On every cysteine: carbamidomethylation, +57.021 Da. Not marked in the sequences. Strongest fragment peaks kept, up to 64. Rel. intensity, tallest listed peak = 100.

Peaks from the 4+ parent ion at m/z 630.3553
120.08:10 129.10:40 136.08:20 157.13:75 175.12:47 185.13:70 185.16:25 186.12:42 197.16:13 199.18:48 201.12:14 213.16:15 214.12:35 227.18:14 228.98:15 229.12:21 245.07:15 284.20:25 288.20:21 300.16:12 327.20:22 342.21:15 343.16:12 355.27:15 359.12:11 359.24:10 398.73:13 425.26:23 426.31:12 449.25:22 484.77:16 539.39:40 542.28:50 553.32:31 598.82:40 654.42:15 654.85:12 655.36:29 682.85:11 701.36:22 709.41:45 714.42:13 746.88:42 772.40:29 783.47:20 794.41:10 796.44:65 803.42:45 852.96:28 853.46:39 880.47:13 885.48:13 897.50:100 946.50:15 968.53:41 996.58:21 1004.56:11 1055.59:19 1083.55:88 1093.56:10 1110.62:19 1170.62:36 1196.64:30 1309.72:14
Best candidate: KIIAIDENVNVLIDATSGVQHLR (99%)
Calculated monoisotopic mass: 2517.3915 Da | Mass error: +0.2 ppm | Intensity explained: 72% | Backbone bonds with an ion: 18 of 22 | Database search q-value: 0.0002 | Neutral mass: 2517.392 Da
Labelled peaks: 175.12: y1; 288.20: y2; 425.26: y3; 553.32: y4; 709.41: y6; 796.44: y7; 398.73: y7 2+; 968.53: y9; 484.77: y9 2+; 1083.55: y10; 542.28: y10 2+; 1196.64: y11; 598.82: y11 2+; 1309.72: y12; 655.36: y12 2+; 355.27: b3; 426.31: b4; 539.39: b5; 654.42: b6; 783.47: b7; 897.50: b8; 449.25: b8 2+; 996.58: b9; 1110.62: b10; 880.47: b8-NH3; 157.13: internal IA-CO; 185.13: internal IA; 185.16: internal VL-CO; 186.12: internal NV-CO; 199.18: internal II-CO; 201.12: internal ID-CO; 213.16: internal VL; 214.12: internal NV; 227.18: internal II; 229.12: internal ID; 245.07: internal DE; 300.16: internal AID; 327.20: internal NVL; 343.16: internal ENV; 359.12: internal DEN

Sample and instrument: Sample details: organism: Metallosphaera javensis and Candidatus Micrarchaeota ARM-1; material: whole cells; treatment: co-culture with symbiont ARM-1. Protein digestion was performed with trypsin. Spectra were acquired by HCD fragmentation; the instrument was Orbitrap Exploris 480.